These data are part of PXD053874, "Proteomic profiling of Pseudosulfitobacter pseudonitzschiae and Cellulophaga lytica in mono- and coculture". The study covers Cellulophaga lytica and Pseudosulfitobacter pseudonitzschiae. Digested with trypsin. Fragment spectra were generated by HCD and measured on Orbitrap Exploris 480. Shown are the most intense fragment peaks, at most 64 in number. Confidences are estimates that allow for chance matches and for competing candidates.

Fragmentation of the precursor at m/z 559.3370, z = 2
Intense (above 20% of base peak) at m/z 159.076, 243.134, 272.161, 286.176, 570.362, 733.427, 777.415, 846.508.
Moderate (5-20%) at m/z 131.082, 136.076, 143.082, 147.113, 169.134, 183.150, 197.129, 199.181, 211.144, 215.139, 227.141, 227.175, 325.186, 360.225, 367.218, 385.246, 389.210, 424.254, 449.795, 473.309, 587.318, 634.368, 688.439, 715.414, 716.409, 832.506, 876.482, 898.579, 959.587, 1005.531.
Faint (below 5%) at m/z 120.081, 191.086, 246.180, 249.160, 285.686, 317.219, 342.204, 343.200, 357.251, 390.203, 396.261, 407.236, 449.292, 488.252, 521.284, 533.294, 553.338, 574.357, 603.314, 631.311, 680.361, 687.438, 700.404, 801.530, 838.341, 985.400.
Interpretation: SALLYPLNVK
Conf.: secure
Competing matches: n/a
Formula: C53H88N12O14; Calculated monoisotopic mass: 1116.6543 Da; Precursor mass error: +4.6 ppm; Matched intensity: 56%; Cleavages seen: 8 of 9; Neutral mass: 1116.659 Da
Ions assigned:
ion	m/z
y6	733.427
y5	570.362
b3	272.161
y7	846.508
b2	159.076
a2	131.082
int(LL-CO)	199.181
y3	360.225
b4	385.246
int(LL)	227.175
int(PLN)	325.186
int(PLNV)	424.254
y8	959.587
Y immonium	136.076
int(PL-CO)	183.150
int(PL)	211.144
y6^2	367.218
y4	473.309
y1	147.113
int(YPLN)	488.252
y5-NH3	553.338
a4	357.251
y3-NH3	343.200
y5^2	285.686
y2	246.180